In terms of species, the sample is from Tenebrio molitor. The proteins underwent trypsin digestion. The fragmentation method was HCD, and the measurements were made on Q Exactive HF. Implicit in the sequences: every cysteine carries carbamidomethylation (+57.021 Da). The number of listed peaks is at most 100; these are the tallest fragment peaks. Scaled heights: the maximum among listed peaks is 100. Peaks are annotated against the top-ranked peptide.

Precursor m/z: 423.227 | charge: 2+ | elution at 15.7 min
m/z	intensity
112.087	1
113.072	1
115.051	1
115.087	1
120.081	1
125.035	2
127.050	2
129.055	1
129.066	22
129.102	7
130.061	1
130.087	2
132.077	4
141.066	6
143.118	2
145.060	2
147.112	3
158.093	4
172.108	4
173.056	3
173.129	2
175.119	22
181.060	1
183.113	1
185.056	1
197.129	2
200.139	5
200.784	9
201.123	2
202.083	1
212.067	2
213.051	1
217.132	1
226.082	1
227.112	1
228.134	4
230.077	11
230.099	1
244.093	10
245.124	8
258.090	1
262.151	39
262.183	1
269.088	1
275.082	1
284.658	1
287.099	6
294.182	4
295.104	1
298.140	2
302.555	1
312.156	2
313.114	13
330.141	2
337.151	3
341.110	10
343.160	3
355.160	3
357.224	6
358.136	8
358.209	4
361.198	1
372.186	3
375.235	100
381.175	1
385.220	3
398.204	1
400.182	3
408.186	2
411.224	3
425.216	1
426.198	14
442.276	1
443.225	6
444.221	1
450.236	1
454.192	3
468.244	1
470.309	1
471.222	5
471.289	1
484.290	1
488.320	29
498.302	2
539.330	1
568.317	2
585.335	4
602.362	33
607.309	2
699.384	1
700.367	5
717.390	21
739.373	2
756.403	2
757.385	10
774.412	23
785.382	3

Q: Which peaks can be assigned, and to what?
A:
y3 375.235
y2 262.151
y5 602.362
y4 488.320
y7 774.412
b2 129.066
y1 175.119
y6 717.390
int DN 230.077
b3 244.093
y7-NH3 757.385
b4-NH3 341.110
y2-NH3 245.124
b4 358.136
int GDN 287.099
y3-H2O 357.224
a5 443.225
int NI-CO 200.139
b5 471.222
y6-NH3 700.367
y3-NH3 358.209
y5-NH3 585.335
int NI 228.134
y1-NH3 158.093
b5-NH3 454.192
int GDNI 400.182
int DNI 343.160
int GD 173.056
a4 330.141
y7-H2O 756.403
int IS-CO 173.129
int IS 201.123
int GD-CO 145.060
imm(R-NH3) 112.087
int IS-H2O 183.113
int DN-CO 202.083
y4-NH3 471.289
b3-H2O 226.082
y6-H2O 699.384
y4-H2O 470.309

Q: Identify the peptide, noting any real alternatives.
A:
1. AGDNIISR (confidence 99%)